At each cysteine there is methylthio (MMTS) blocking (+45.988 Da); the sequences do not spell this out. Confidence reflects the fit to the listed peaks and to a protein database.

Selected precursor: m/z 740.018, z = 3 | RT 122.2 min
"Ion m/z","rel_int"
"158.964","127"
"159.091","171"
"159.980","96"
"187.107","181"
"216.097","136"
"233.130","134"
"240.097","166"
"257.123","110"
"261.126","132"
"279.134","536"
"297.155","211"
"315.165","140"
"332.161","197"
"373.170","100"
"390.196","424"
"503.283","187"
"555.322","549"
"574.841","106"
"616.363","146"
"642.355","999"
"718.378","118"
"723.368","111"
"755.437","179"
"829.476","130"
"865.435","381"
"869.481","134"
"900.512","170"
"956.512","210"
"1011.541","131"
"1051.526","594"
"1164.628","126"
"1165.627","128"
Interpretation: DVTM(+15.99)SSLDPWNSNISPSPVR, probability 90%
Elemental formula: C94H148N26O34S | Calculated monoisotopic mass: 2217.0372 Da | Explained intensity: 38% | Cleavages seen: 5 of 19 | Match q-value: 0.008 | Protein match: Axial budding pattern protein 2 (AXL2, P38928) | Observed mass: 2217.032 Da
Matched peaks: 555.32 y5, 642.36 y6, 755.44 y7, 869.48 y8, 956.51 y9, 187.11 a2, 297.16 SNI-H2O internal, 315.17 SNI internal, 159.09 imm. W

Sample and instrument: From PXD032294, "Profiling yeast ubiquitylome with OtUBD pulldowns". Organism(s): Saccharomyces cerevisiae. Proteins were digested with trypsin. Recorded on Q Exactive.